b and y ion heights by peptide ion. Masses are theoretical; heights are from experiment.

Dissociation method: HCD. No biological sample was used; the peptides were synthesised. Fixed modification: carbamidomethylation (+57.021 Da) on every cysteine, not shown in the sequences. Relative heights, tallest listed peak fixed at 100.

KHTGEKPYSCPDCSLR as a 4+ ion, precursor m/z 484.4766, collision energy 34
175.119	27	y1+
266.161	19	b2+
268.136	8	y4++
288.203	25	y2+
341.188	2	b6++
343.510	4	b9+++
367.209	5	b3+
374.176	25	y6++
375.235	47	y3+
424.230	4	b4+
471.246	7	b8++
514.762	13	b9++
535.266	100	y4+
553.273	11	b5+
594.777	38	b10++
627.766	2	y10++
650.293	29	y5+
681.368	7	b6+
691.813	4	y11++
700.817	6	b12++
747.345	37	y6+

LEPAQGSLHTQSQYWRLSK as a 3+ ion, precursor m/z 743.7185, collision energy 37
147.113	40	y1+
243.134	63	b2+
347.229	12	y3+
503.330	28	y4+
689.409	25	y5+
717.368	47	y11++
770.873	11	b14++
817.426	23	y13++
845.937	28	y14++
852.473	49	y6+
863.913	18	b15++
909.966	16	y15++
945.484	47	y16++
980.531	24	y7+
994.011	39	y17++
1067.563	83	y8+
1195.622	67	y9+
1296.670	100	y10+
1433.728	47	y11+

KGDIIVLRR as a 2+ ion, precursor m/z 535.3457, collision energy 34
175.119	100	y1+
186.124	3	b2+
301.151	22	b3+
328.732	3	y5++
331.220	3	y2+
385.274	90	y6++
414.235	15	b4+
442.787	14	y7++
444.304	5	y3+
471.298	12	y8++
527.319	29	b5+
626.387	5	b6+
656.457	12	y5+
739.471	3	b7+
769.541	7	y6+
884.568	2	y7+
895.572	15	b8+

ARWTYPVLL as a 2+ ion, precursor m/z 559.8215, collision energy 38
132.102	20	y1+
228.146	7	b2+
245.186	32	y2+
339.672	2	b5++
388.198	7	b6++
414.225	3	b3+
441.307	3	y4+
515.273	19	b4+
678.336	100	b5+
775.389	12	b6+
874.457	77	b7+
987.541	7	b8+

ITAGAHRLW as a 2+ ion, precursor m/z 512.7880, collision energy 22
205.097	11	y1+
215.139	34	b2+
306.174	1	y4++
318.181	5	y2+
343.198	4	b4+
354.201	7	b7++
370.204	14	y6++
405.722	97	y7++
410.743	31	b8++
414.235	6	b5+
456.246	100	y8++
474.282	12	y3+
551.294	6	b6+
611.341	31	y4+
682.378	12	y5+
707.395	7	b7+
739.400	39	y6+
810.437	84	y7+
911.485	20	y8+

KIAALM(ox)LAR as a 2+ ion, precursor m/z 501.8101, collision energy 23
175.119	5	y1+
242.186	21	b2+
246.156	2	y2+
313.223	6	b3+
359.240	2	y3+
384.261	5	b4+
437.763	7	y8++
497.345	5	b5+
506.276	8	y4+
619.360	11	y5+
690.397	17	y6+
757.464	1	b7+
761.434	100	y7+
828.501	4	b8+
874.518	50	y8+

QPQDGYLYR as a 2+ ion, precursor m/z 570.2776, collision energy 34
175.119	64	y1+
226.119	8	b2+
338.182	53	y2+
354.177	3	b3+
451.266	50	y3+
506.248	7	y8++
614.330	20	y4+
671.351	100	y5+
786.378	63	y6+
914.437	78	y7+
1011.489	6	y8+

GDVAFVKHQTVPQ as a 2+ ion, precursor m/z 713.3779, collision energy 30
147.076	12	y1+
244.129	100	y2+
272.124	8	b3+
343.161	4	b4+
343.198	2	y3+
490.230	4	b5+
491.759	1	b9++
542.283	3	b10++
577.819	4	y10++
589.298	3	b6+
591.817	2	b11++
640.343	2	b12++
837.458	3	y7+
936.526	1	y8+
982.510	3	b9+
1083.595	4	y9+
1154.632	3	y10+
1182.627	26	b11+

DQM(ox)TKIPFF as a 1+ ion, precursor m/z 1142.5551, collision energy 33
244.093	72	b2+
313.155	5	y2+
391.128	92	b3+
410.207	23	y3+
492.176	68	b4+
523.292	9	y4+
620.271	24	b5+
733.355	100	b6+
830.408	1	b7+
977.476	1	b8+

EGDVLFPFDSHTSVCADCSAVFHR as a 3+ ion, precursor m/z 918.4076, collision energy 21
175.119	3	y1+
302.098	11	b3+
312.178	2	y2+
401.167	15	b4+
438.711	2	y7++
459.246	3	y3+
514.251	28	b5+
661.319	33	b6+
867.378	7	y15++
876.414	3	y7+
924.891	2	y16++
998.425	2	y17++
1046.952	100	y18++
1120.486	46	y19++
1177.028	18	y20++
1222.509	3	y10+

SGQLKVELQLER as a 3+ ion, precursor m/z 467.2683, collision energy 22
145.061	23	b2+
175.119	7	y1+
209.126	5	y3++
273.119	23	b3+
273.156	10	y4++
304.162	19	y2+
307.187	2	b6++
329.698	14	y5++
371.708	15	b7++
386.203	11	b4+
417.246	83	y3+
428.250	16	b8++
443.753	3	y7++
492.280	18	b9++
507.801	36	y8++
514.298	6	b5+
545.304	61	y4+
548.822	3	b10++
564.343	100	y9++
613.367	11	b6+
628.372	49	y10++
656.883	39	y11++
658.388	21	y5+
742.409	48	b7+
787.431	8	y6+
855.493	20	b8+
886.499	8	y7+
983.552	7	b9+